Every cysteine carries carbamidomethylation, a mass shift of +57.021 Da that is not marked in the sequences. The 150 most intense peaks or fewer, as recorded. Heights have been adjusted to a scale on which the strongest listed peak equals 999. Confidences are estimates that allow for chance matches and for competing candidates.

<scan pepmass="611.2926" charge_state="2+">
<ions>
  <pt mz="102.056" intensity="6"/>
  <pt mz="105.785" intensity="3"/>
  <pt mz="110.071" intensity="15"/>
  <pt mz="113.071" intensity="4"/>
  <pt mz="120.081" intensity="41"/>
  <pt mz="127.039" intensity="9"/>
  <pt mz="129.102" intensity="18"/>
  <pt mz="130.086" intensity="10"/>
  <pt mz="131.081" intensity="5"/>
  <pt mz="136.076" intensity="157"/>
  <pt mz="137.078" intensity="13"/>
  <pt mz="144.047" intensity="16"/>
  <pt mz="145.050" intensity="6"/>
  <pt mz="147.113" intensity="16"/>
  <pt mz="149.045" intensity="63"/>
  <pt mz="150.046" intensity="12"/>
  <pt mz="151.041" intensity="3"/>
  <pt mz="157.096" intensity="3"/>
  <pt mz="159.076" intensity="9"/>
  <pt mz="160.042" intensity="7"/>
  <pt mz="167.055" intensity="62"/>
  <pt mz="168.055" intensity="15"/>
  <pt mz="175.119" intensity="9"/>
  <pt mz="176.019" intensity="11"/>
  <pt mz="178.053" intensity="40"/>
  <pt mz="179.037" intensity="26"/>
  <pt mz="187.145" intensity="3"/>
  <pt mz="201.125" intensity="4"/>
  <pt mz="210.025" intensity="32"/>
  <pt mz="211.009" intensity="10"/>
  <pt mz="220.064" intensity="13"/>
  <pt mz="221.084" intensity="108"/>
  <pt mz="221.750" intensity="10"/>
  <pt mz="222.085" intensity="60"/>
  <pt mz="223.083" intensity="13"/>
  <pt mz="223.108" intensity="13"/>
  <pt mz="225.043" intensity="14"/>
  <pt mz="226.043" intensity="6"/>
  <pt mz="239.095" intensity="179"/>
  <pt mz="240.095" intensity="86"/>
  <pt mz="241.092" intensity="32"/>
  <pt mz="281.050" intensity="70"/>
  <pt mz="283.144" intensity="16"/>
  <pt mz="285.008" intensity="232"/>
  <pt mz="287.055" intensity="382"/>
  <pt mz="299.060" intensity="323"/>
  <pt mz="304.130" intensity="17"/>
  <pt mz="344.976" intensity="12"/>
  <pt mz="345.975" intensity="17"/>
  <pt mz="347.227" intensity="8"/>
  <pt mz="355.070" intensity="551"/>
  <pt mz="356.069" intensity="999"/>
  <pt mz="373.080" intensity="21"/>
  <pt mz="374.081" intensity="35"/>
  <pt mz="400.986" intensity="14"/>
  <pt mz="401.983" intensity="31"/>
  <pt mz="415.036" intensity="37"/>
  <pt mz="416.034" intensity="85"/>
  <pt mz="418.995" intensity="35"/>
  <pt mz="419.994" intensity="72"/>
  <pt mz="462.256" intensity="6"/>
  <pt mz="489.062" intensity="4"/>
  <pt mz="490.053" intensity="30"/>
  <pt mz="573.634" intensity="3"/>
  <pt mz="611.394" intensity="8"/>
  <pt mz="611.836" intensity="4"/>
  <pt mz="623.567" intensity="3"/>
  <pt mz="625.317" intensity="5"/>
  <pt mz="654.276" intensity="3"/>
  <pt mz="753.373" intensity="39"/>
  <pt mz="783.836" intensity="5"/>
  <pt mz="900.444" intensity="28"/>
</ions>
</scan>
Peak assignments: 147.113 y1 +K; 347.227 y3 +TV; 462.256 y4 +D; 625.317 y5 +Y; 753.373 y7 +GA; 900.444 y8 +F; 159.076 b2 +AS; 129.102 y1-H2O; 130.086 y1-NH3; 304.130 b3-H2O; 131.081 a2; 120.081 imm. F; 136.076 imm. Y; 137.078 imm. Y iso1
Putative IDs:
- ASYFGAYDTVK (90%)
Molecular formula: C57H80N12O18
Calculated mass: 1220.5714 Da
Mass error: -0.6 ppm
Backbone bonds with an ion: 7 of 10
Source protein: ADP/ATP translocase 4 (SLC25A31, Q9H0C2)
Taxon: Homo sapiens

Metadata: Digestion enzyme: trypsin. Run on Orbitrap Fusion. Peaks come from MaxQuant's processed lists, in which most multiply charged fragments are given as 1+.